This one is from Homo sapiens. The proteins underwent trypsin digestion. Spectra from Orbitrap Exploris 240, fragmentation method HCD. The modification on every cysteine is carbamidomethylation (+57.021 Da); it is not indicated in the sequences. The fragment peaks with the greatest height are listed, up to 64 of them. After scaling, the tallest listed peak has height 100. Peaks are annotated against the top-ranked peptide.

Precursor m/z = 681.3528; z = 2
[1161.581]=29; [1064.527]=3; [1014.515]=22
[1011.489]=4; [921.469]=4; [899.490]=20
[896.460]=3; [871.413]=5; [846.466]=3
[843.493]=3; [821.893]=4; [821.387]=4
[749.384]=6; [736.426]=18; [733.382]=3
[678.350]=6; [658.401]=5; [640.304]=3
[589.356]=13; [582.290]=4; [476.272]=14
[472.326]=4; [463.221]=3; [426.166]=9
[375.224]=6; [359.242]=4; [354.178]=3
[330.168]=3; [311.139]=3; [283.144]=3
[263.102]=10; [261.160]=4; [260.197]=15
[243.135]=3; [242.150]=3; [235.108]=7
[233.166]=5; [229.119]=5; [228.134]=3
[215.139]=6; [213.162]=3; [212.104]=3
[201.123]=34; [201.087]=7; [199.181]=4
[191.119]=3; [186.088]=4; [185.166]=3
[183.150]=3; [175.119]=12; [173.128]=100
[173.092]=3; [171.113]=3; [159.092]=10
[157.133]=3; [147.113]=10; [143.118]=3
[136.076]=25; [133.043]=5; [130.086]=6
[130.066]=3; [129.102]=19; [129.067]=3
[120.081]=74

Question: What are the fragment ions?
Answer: 147.113 (y1), 260.197 (y2), 375.224 (y3), 476.272 (y4), 589.356 (y5), 736.426 (y6), 899.490 (y7), 1014.515 (y8), 1161.581 (y9), 201.123 (b2), 463.221 (b4), 129.102 (y1-H2O), 130.086 (y1-NH3), 173.128 (a2), 215.139 (internal LT), 229.119 (internal DL), 233.166 (internal LF-CO), 235.108 (internal FD-CO), 261.160 (internal LF), 263.102 (internal FD), 283.144 (internal YF-CO), 311.139 (internal YF), 330.168 (internal LTD), 426.166 (internal FDY), 120.081 (immonium F), 136.076 (immonium Y)

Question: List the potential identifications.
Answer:
1) SLFDYFLTDLK [0.99]

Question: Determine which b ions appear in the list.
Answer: b2 and b4.

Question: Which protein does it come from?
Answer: Fructose-2,6-bisphosphatase TIGAR (TIGAR, Q9NQ88), residues 204 to 214.

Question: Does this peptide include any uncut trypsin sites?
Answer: There are none.